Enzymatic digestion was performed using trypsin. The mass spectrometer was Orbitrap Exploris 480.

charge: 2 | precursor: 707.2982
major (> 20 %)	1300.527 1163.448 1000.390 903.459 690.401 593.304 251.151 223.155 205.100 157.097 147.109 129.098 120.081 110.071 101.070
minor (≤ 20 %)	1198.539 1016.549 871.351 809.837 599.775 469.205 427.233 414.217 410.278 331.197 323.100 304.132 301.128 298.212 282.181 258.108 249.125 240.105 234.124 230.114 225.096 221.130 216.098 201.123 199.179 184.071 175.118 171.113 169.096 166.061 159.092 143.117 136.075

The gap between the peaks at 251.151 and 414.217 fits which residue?
Peak-to-peak difference 163.066; matches tyrosine (Y), residue mass 163.063.

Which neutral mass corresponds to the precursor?
1412.582 Da, found by subtracting 1.00728 from the m/z and multiplying the difference by 2.

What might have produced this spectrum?
LHYEC(mmts)EPGYTR (prob. 99%)

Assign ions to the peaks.
y9+ 1163.448
Imm-H 110.071
b2+ 251.151
y8+ 1000.390
y10+ 1300.527
y5+ 593.304
a2+ 223.155
y1+ 175.118
y7+ 871.351
Imm-Y 136.075
b3+ 414.217
internal-HY 301.128

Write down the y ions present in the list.
y1, y5, y7, y8, y9 and y10.

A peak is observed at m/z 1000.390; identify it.
For m/z 1000.390, the assignment is y8+: the last 8 residues (ECEPGYTR), charge 1+.

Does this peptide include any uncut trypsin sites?
None present.